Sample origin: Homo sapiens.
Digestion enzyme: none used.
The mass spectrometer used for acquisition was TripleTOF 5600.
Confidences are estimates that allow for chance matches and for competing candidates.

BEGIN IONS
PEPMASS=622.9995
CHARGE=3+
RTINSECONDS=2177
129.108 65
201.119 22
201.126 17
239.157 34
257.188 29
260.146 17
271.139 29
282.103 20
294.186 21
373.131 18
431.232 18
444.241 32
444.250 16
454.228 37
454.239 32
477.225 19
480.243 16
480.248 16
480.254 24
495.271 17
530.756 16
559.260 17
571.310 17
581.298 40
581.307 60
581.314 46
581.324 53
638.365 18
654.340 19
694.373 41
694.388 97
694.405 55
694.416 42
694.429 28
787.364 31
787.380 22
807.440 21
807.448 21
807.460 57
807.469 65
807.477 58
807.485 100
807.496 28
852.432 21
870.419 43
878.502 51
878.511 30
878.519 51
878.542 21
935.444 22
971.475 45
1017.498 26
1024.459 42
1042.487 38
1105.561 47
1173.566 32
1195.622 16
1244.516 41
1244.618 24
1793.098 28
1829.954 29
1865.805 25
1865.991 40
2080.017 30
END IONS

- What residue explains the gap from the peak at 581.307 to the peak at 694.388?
  A residue mass of 113.084, that of leucine or isoleucine (L/I), matches the observed gap of 113.081.

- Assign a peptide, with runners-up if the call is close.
  1) EVKDVTDTTALITWFK (0.99)

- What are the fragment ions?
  [(201.126, "a2"), (294.186, "y2"), (431.232, "y7-17^2"), (444.241, "internal KDVT"), (454.228, "b4-18"), (480.254, "y3"), (530.756, "b10^2"), (571.310, "b5"), (581.307, "y4"), (654.340, "b6-18"), (694.373, "b13^2"), (694.388, "y5"), (787.380, "b7"), (807.477, "y6"), (852.432, "b15-17^2"), (870.419, "b8-18"), (878.511, "y7"), (971.475, "b9-18"), (1042.487, "b10-18"), (1173.566, "b11"), (1195.622, "y10")]

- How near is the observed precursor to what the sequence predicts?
  The error is -0.4 ppm, given a calculated m/z of 622.9998.

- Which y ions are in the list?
  y2, y3, y4, y5, y6, y7 and y10.

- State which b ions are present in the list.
  b5, b7, b10, b11 and b13.